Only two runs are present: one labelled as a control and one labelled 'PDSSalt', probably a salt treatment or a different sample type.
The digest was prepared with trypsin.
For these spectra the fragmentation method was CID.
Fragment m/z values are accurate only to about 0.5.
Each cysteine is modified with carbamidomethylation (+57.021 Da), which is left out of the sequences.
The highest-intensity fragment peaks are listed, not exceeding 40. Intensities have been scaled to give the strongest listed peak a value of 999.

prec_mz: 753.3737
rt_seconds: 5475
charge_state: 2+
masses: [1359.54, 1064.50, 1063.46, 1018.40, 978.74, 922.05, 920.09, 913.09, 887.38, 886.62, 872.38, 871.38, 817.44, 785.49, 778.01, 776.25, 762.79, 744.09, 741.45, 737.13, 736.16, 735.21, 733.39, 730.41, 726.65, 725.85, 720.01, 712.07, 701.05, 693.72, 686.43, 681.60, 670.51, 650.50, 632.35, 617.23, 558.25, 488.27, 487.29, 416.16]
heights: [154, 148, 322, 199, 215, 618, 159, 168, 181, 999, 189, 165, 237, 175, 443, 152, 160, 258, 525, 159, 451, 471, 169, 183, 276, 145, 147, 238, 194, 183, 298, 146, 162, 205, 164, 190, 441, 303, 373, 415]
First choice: [Acetyl]-AESLDMSLEDIIK (prob. 0.99)
Modified residues: acetylation on the N-terminus | Molecular formula: C64H108N14O25S | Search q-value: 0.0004 | Order not shown by the fragments: A1-E2, S3-L4, D10-I12
Marked peaks: b5 558.25; y5 617.23; y11^2 632.35; y6 730.41; b7 776.25; y7 817.44; b8-H2O 871.38; b9 1018.40; y9 1063.46; y9+i 1064.50; b12 1359.54